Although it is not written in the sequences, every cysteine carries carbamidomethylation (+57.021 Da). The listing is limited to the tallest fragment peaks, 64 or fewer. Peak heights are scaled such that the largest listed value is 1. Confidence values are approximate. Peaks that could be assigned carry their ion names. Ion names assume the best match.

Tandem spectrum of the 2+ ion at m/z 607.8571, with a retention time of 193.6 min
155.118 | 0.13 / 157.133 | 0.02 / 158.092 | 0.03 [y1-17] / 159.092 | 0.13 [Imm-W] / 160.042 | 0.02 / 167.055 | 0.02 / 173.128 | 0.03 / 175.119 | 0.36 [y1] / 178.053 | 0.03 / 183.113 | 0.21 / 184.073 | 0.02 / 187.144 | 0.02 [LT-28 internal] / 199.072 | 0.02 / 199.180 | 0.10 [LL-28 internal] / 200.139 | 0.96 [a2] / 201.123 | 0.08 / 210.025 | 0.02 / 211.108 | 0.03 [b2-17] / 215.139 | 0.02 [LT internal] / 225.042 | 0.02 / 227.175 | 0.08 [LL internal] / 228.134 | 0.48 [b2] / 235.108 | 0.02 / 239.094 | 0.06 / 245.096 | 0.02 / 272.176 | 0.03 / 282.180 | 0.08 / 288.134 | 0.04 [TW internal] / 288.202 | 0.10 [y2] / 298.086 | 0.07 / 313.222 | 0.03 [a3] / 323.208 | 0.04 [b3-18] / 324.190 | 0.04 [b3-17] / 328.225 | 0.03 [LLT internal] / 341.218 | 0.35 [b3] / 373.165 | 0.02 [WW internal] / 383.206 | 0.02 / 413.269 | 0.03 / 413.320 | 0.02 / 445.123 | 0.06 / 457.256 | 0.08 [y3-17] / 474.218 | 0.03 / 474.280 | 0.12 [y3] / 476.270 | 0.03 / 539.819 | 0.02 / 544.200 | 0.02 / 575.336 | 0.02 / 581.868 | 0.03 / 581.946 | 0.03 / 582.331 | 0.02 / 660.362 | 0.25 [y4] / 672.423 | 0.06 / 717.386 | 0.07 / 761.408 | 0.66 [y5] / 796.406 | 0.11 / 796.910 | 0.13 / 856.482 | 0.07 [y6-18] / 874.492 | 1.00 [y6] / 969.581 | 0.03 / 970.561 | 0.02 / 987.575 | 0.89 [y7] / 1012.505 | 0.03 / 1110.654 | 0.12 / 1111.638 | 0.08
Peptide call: NLLLTWWLR [99%]
Modified residues: none
Chemical formula: C60H91N15O12
Monoisotopic mass: 1213.6972 Da
Error: +2.0 ppm
Explained intensity: 76%
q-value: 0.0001
Protein match: Platelet-derived growth factor D (Pdgfd, Q925I7)
Observed mass: 1213.700 Da
Residues the ladder does not order: N1-L2

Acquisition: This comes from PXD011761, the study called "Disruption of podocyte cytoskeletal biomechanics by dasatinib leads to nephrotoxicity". organism=Mus musculus. Recorded for this sample: strain: conditionally immortalized mouse podocyte line; material: differentiated podocytes (cultured cells); treatment: dasatinib; dose: 2 µM; time: 1 h treatment; extract: phosphotyrosine immunoprecipitation, in-gel trypsin digest. Enzymatic digestion was performed using trypsin. Acquired on Q Exactive.